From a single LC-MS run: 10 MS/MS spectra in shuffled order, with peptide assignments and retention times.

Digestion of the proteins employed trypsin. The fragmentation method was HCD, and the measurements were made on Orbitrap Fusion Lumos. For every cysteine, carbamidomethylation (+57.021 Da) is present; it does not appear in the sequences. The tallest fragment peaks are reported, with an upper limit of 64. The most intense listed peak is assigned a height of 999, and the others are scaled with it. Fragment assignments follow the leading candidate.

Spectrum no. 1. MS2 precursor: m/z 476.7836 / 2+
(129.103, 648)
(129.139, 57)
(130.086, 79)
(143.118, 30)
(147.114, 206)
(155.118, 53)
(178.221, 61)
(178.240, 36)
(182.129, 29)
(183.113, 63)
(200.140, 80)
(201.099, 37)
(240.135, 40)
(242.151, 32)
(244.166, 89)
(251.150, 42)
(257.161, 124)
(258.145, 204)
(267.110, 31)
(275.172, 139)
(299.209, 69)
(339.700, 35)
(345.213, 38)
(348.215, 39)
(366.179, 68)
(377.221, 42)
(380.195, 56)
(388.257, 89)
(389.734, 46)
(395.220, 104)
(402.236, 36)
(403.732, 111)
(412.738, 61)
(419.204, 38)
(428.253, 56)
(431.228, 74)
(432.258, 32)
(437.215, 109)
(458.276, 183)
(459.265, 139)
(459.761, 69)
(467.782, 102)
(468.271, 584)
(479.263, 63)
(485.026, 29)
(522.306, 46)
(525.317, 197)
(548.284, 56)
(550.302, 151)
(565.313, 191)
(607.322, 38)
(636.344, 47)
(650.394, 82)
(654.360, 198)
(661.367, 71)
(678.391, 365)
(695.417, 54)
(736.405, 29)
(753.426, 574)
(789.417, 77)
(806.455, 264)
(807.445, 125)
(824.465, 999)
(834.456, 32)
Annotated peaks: {"147.114": "y1 +K", "275.172": "y2 +Q", "388.257": "y3 +I", "525.317": "y4 +H", "654.360": "y5 +E", "753.426": "y6 +V", "377.221": "y6(2+)", "824.465": "y7 +A", "412.738": "y7(2+)", "200.140": "b2 +KA", "299.209": "b3 +V", "428.253": "b4 +E", "565.313": "b5 +H", "678.391": "b6 +I", "339.700": "b6(2+)", "806.455": "b7 +Q", "403.732": "b7(2+)", "129.103": "y1-18", "130.086": "y1-17", "257.161": "y2-18", "258.145": "y2-17", "636.344": "y5-18", "736.405": "y6-17", "807.445": "y7-17", "182.129": "b2-18", "183.113": "b2-17", "548.284": "b5-17", "661.367": "b6-17", "395.220": "b7-17(2+)", "467.782": "p-18(2+)", "468.271": "p-17(2+)", "242.151": "int IQ", "251.150": "int HI", "267.110": "int EH", "366.179": "int VEH", "380.195": "int EHI", "437.215": "int AVEH", "479.263": "int VEHI"}
Likeliest peptide: KAVEHIQK
Confidence: 0.99
tR = 14.4 min

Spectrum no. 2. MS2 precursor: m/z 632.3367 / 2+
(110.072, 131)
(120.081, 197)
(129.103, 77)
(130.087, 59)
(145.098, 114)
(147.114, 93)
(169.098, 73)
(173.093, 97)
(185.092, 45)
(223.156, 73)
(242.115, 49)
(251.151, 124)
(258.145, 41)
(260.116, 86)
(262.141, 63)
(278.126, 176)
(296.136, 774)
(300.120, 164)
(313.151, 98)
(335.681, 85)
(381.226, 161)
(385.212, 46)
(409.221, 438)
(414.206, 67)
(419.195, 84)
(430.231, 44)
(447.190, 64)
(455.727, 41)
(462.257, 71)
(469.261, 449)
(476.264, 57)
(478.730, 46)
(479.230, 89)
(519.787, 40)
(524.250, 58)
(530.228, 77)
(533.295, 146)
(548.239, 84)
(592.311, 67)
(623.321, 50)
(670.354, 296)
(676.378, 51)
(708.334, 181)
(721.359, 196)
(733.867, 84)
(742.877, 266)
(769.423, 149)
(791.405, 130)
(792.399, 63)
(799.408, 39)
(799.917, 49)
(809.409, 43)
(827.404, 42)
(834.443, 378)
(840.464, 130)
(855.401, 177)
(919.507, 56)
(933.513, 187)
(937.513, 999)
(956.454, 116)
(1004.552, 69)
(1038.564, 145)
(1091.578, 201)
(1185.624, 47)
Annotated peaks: {"147.114": "y1 +K", "479.230": "y4 +TCA", "592.311": "y5 +L", "721.359": "y6 +E", "834.443": "y7 +I", "933.513": "y8 +V", "1004.552": "y9 +A", "1091.578": "y10 +S", "173.093": "b2 +TA", "430.231": "b5 +SAV", "129.103": "y1-18", "130.087": "y1-17", "242.115": "b3-18", "313.151": "b4-18", "145.098": "a2", "258.145": "int SAV"}
Likeliest peptide: TASAVIELTCAK
Confidence: 0.99
tR = 54.8 min

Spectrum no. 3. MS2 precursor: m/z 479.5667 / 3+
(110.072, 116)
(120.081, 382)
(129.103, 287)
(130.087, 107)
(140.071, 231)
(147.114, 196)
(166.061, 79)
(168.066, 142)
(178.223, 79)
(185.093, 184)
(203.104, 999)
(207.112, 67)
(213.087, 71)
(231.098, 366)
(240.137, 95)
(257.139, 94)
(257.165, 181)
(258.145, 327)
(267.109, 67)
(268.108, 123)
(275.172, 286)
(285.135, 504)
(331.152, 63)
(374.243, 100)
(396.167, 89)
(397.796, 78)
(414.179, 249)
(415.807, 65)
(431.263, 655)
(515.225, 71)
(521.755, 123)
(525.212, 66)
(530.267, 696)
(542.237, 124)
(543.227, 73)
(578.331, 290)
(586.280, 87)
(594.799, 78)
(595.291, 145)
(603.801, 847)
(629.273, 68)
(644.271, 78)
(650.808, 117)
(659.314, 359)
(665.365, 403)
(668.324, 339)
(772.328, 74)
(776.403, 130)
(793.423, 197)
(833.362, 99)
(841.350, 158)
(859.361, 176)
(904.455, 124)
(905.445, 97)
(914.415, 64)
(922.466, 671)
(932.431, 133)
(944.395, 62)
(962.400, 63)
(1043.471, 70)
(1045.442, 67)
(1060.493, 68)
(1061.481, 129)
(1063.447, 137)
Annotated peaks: {"147.114": "y1 +K", "275.172": "y2 +Q", "374.243": "y3 +V", "431.263": "y4 +G", "578.331": "y5 +F", "665.365": "y6 +S", "793.423": "y7 +Q", "922.466": "y8 +E", "530.267": "y9(2+) +H", "603.801": "y10(2+) +F", "668.324": "y11(2+) +E", "231.098": "b2 +TE", "515.225": "b4 +FH", "644.271": "b5 +E", "772.328": "b6 +Q", "859.361": "b7 +S", "1063.447": "b9 +FG", "129.103": "y1-18", "130.087": "y1-17", "258.145": "y2-17", "776.403": "y7-17", "904.455": "y8-18", "905.445": "y8-17", "521.755": "y9-17(2+)", "594.799": "y10-18(2+)", "595.291": "y10-17(2+)", "659.314": "y11-18(2+)", "213.087": "b2-18", "841.350": "b7-18", "1045.442": "b9-18", "203.104": "a2", "257.139": "int FH-28", "267.109": "int HE", "285.135": "int FH", "396.167": "int EFH-18", "414.179": "int EFH", "542.237": "int FHEQ", "110.072": "immonium H", "120.081": "immonium F"}
Likeliest peptide: TEFHEQSFGVQK
Confidence: 0.99
tR = 40.1 min

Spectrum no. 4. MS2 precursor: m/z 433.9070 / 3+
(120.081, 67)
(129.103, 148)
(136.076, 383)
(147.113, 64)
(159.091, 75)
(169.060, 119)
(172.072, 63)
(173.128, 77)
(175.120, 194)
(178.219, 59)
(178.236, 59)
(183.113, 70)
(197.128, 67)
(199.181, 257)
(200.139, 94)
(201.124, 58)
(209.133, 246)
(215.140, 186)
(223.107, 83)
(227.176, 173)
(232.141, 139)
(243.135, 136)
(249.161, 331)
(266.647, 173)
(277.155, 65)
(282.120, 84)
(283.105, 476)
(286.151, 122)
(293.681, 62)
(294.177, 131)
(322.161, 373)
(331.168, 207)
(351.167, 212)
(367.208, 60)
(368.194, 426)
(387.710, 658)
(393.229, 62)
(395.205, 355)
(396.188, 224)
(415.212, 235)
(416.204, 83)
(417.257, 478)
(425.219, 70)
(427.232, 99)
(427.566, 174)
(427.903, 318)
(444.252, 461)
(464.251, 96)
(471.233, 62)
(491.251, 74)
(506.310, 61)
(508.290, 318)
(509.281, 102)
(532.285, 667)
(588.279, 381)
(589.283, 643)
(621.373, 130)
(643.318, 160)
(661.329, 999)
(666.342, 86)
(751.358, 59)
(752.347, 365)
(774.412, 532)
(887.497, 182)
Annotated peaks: {"175.120": "y1 +R", "232.141": "y2 +G", "417.257": "y4 +GK", "209.133": "y4(2+)", "532.285": "y5 +D", "266.647": "y5(2+)", "661.329": "y6 +E", "331.168": "y6(2+)", "774.412": "y7 +L", "387.710": "y7(2+)", "887.497": "y8 +L", "444.252": "y8(2+)", "643.318": "y6-18", "322.161": "y6-18(2+)", "169.060": "b2-17", "282.120": "b3-18", "283.105": "b3-17", "395.205": "b4-18", "396.188": "b4-17", "508.290": "b5-18", "621.373": "b6-18", "427.903": "p-18(3+)", "172.072": "int GN", "199.181": "int IL-28", "215.140": "int LE-28", "227.176": "int IL", "243.135": "int LE"}
Likeliest peptide: QGNILLEDGKGR
Confidence: 0.99
tR = 38.8 min

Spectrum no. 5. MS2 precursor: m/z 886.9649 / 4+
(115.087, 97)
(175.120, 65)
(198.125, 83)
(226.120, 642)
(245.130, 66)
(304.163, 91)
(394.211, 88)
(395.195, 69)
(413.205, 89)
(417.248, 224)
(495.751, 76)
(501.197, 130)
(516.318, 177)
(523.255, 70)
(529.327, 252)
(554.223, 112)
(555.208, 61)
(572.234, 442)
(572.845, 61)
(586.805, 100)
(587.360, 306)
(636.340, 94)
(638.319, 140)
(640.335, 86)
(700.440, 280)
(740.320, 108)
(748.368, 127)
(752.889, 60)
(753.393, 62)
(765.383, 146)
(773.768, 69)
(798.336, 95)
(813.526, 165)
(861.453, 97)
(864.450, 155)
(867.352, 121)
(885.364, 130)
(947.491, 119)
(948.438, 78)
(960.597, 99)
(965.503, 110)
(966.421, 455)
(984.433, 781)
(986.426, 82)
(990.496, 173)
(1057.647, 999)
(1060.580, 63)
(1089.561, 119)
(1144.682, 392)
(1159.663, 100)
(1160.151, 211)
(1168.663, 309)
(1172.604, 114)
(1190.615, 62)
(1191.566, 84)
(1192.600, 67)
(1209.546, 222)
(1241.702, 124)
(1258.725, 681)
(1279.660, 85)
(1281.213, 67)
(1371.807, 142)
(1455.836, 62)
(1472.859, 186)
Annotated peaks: {"175.120": "y1 +R", "304.163": "y2 +E", "417.248": "y3 +L", "516.318": "y4 +V", "587.360": "y5 +A", "700.440": "y6 +L", "813.526": "y7 +L", "960.597": "y8 +F", "1057.647": "y9 +P", "529.327": "y9(2+)", "1144.682": "y10 +S", "572.845": "y10(2+)", "1258.725": "y11 +N", "1371.807": "y12 +L", "1472.859": "y13 +T", "1168.663": "y22(2+)", "1281.213": "y24(2+) +PQ", "501.197": "b5", "572.234": "b6 +A", "798.336": "b8 +PE", "885.364": "b9 +S", "984.433": "b10 +V", "1209.546": "b12 +PQ", "1241.702": "y11-17", "1455.836": "y13-17", "1160.151": "y22-17(2+)", "554.223": "b6-18", "555.208": "b6-17", "867.352": "b9-18", "966.421": "b10-18", "198.125": "int PQ-28", "226.120": "int PQ", "245.130": "int PF", "394.211": "int PQPA", "413.205": "int PESV", "523.255": "int PAGPEA", "638.319": "int PESVPQ"}
Likeliest peptide: ADGEQAPESVPQPAGPEALEVTLNSPFLLAVLER
Confidence: 0.99
tR = 102.8 min

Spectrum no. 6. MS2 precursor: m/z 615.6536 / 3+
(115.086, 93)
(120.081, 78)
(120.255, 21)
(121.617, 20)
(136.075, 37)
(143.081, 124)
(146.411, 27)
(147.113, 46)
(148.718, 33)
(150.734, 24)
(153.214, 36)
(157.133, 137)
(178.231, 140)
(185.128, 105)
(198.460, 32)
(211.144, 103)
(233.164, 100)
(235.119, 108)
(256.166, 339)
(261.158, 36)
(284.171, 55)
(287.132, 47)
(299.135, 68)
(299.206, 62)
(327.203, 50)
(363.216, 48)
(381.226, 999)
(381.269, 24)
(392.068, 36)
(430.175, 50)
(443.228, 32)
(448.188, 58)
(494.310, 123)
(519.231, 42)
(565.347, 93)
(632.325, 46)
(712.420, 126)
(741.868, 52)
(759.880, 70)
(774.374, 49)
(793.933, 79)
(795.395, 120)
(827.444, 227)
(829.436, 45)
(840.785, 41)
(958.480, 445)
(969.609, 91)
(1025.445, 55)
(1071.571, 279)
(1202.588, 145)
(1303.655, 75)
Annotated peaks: {"147.113": "y1 +K", "284.171": "y2 +H", "381.226": "y3 +P", "494.310": "y4 +I", "565.347": "y5 +A", "712.420": "y6 +F", "827.444": "y7 +D", "958.480": "y8 +M", "1071.571": "y9 +I", "1303.655": "y11 +TM", "759.880": "y14(2+) +GGT", "795.395": "y15(2+) +A", "143.081": "b2 +AA", "256.166": "b3 +L", "327.203": "b4 +A", "774.374": "b9", "363.216": "y3-18", "115.086": "a2", "299.206": "a4", "157.133": "int AL-28", "185.128": "int AL", "211.144": "int IP", "235.119": "int PH", "120.081": "immonium F"}
Likeliest peptide: AALAGGTTMIMDFAIPHK
Confidence: 0.99
tR = 84.6 min

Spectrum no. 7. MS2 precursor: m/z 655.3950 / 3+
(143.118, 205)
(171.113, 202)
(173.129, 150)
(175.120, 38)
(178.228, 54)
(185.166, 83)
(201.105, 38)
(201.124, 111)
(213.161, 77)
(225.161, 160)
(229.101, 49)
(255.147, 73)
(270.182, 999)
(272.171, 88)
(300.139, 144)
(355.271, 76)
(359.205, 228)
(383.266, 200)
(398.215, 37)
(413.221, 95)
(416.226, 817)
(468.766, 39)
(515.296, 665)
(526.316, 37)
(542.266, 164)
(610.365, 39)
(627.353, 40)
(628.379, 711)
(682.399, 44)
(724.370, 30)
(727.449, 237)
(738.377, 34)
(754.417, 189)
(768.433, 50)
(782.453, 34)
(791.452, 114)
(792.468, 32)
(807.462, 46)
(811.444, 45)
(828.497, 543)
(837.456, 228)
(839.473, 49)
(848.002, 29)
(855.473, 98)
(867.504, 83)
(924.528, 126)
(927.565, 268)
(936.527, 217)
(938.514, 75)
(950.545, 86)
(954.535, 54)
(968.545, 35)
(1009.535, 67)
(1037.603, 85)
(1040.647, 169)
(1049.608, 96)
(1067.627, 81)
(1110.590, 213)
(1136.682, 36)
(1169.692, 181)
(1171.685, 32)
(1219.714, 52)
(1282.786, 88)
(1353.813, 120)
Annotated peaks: {"175.120": "y1 +R", "272.171": "y2 +P", "359.205": "y3 +S", "416.226": "y4 +G", "515.296": "y5 +V", "628.379": "y6 +L", "727.449": "y7 +V", "828.497": "y8 +T", "927.565": "y9 +V", "1040.647": "y10 +L", "1169.692": "y11 +E", "1282.786": "y12 +L", "1353.813": "y13 +A", "791.452": "y15(2+) +PM", "848.002": "y16(2+) +L", "171.113": "b2 +GL", "270.182": "b3 +V", "383.266": "b4 +L", "682.399": "b7 +PMA", "924.528": "b9 +LE", "1037.603": "b10 +L", "1136.682": "b11 +V", "255.147": "y2-17", "398.215": "y4-18", "610.365": "y6-18", "782.453": "y15-18(2+)", "1219.714": "b12-18", "143.118": "a2", "355.271": "a4", "173.129": "int VT-28", "185.166": "int LV-28", "201.105": "int PM-28", "201.124": "int VT", "213.161": "int LV", "229.101": "int PM", "300.139": "int PMA", "413.221": "int LPMA", "542.266": "int PMALE"}
Likeliest peptide: GLVLPMALELVTVLVGSPR
Confidence: 0.99
tR = 105.7 min

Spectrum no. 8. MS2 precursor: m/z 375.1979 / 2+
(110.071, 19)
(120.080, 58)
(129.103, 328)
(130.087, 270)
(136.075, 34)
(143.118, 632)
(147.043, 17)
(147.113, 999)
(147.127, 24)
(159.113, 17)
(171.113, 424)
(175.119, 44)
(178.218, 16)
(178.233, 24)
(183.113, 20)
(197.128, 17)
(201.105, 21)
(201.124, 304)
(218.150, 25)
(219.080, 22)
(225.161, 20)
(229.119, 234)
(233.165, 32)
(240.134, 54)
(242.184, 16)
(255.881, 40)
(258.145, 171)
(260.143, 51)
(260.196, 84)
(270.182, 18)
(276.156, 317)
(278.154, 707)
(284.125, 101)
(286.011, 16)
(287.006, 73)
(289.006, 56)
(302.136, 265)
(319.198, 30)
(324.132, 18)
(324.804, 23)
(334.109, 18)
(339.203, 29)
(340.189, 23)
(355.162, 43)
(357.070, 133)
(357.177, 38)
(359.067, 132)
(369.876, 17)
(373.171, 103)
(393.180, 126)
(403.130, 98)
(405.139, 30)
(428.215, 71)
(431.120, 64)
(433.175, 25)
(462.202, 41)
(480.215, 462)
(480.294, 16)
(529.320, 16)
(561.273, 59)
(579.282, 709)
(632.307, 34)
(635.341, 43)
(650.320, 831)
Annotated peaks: {"147.113": "y1 +K", "278.154": "y2 +M", "393.180": "y3 +D", "480.215": "y4 +S", "579.282": "y5 +V", "650.320": "y6 +A", "171.113": "b2 +VA", "270.182": "b3 +V", "129.103": "y1-18", "130.087": "y1-17", "260.143": "y2-18", "462.202": "y4-18", "561.273": "y5-18", "632.307": "y6-18", "339.203": "b4-18", "143.118": "a2", "242.184": "a3", "240.134": "int AVS-18", "258.145": "int AVS", "284.125": "int VSD-18", "302.136": "int VSD", "334.109": "int SDM", "373.171": "int AVSD", "433.175": "int VSDM"}
Likeliest peptide: VAVSDMK
Confidence: 0.99
tR = 26.4 min

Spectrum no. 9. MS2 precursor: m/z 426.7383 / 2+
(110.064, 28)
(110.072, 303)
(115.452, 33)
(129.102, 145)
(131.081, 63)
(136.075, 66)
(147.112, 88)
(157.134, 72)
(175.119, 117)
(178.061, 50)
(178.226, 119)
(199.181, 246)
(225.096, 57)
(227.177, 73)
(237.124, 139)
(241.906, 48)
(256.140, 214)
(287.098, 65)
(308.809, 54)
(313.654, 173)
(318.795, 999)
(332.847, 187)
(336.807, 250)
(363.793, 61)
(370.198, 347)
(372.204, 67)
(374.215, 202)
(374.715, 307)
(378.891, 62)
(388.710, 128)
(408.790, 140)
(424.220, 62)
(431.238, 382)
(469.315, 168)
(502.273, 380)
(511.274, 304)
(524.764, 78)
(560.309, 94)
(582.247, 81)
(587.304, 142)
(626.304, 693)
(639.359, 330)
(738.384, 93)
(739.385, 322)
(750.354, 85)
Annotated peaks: {"175.119": "y1 +R", "374.215": "y3 +AQ", "511.274": "y4 +H", "256.140": "y4(2+)", "626.304": "y5 +D", "313.654": "y5(2+)", "739.385": "y6 +L", "370.198": "y6(2+)", "227.177": "b2 +IL", "199.181": "a2", "110.072": "immonium H"}
Likeliest peptide: ILDHAQR
Confidence: 0.98
tR = 18.3 min

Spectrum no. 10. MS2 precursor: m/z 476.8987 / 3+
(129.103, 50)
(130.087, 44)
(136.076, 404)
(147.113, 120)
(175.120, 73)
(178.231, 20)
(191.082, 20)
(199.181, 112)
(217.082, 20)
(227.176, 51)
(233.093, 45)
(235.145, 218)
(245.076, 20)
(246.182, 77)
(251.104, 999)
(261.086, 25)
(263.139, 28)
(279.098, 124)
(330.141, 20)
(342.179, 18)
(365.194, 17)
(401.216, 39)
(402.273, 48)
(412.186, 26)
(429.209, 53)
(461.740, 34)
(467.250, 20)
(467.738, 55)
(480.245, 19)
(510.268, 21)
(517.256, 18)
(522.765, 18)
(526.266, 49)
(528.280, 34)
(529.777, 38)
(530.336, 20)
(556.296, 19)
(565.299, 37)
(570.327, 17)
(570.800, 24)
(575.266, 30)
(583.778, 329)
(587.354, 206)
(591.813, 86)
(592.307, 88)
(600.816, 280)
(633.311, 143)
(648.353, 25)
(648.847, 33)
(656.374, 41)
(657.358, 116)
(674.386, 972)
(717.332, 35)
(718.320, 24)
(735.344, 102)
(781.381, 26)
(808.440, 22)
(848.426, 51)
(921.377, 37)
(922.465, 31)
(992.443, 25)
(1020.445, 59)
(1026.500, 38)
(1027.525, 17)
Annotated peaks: {"147.113": "y1 +K", "246.182": "y2 +V", "808.440": "y6", "922.465": "y7 +N", "461.740": "y7(2+)", "526.266": "y8(2+) +E", "583.778": "y9(2+) +D", "633.311": "y10(2+) +V", "263.139": "b2 +YV", "1020.445": "b8", "129.103": "y1-18", "130.087": "y1-17", "517.256": "y8-18(2+)", "575.266": "y9-17(2+)", "235.145": "a2", "992.443": "a8", "136.076": "immonium Y"}
Likeliest peptide: YVDENQDRYVK
Confidence: 0.99
tR = 27.1 min